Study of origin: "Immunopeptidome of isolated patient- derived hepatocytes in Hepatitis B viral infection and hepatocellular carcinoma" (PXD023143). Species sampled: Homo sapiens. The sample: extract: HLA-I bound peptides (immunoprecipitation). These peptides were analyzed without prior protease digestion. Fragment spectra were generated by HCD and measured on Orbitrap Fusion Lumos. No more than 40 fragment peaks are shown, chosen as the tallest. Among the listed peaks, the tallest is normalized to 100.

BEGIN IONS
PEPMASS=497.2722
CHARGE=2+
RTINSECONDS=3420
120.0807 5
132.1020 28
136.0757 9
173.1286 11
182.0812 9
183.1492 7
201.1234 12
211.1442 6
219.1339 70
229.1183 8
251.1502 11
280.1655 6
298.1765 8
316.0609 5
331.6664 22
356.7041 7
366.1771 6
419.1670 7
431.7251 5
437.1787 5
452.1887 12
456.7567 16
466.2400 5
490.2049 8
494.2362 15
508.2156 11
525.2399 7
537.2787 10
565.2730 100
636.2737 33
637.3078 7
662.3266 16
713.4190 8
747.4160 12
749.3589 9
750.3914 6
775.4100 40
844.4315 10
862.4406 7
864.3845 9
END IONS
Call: IHDGAAPISL, 0.99
Modified residues: none
Molecular formula: C44H72N12O14
Theoretical neutral mass: 992.5291 Da
Precursor mass error: +0.8 ppm
Explained intensity: 67%
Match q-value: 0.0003
Protein: Basement membrane-specific heparan sulfate proteoglycan core protein (HSPG2, P98160)
Location: 3045-3054
Observed mass: 992.530 Da
Fragment assignments: 132.1020 (y1), 183.1492 (internal PI-CO), 201.1234 (y2-H2O), 211.1442 (internal PI), 219.1339 (y2), 251.1502 (b2), 280.1655 (internal PIS-H2O), 298.1765 (internal PIS), 331.6664 (b7(2+)), 366.1771 (b3), 431.7251 (b9(2+)), 466.2400 (a5), 494.2362 (b5), 537.2787 (a6), 565.2730 (b6), 662.3266 (b7), 747.4160 (a8), 775.4100 (b8), 844.4315 (b9-H2O), 862.4406 (b9)